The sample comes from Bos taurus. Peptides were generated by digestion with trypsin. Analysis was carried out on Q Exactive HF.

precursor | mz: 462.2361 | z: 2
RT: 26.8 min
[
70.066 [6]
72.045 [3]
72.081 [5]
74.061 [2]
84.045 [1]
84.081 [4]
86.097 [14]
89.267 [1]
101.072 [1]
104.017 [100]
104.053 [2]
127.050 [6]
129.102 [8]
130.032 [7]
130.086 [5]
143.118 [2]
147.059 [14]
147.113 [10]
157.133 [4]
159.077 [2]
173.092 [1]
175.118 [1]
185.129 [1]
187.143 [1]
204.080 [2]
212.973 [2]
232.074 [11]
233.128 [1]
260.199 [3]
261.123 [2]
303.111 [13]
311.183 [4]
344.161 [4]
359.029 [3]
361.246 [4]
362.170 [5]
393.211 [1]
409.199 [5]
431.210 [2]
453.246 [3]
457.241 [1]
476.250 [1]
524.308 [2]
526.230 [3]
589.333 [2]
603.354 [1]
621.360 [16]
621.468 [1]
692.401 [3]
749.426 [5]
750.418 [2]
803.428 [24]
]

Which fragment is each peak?
70.066 = P immonium, 74.061 = T immonium, 84.081 = K-NH3 immonium, 86.097 = L/I immonium, 129.102 = y1-H2O, 130.086 = y1-NH3, 147.059 = a1, 147.113 = y1, 204.080 = a2, 232.074 = b2, 260.199 = y2, 303.111 = b3, 311.183 = y5(2+), 344.161 = int(PYT-H2O), 361.246 = y3, 362.170 = int(PYT), 524.308 = y4, 603.354 = y5-H2O, 621.360 = y5, 692.401 = y6, 749.426 = y7

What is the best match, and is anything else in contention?
  C(pam)GAPYTLK, almost certain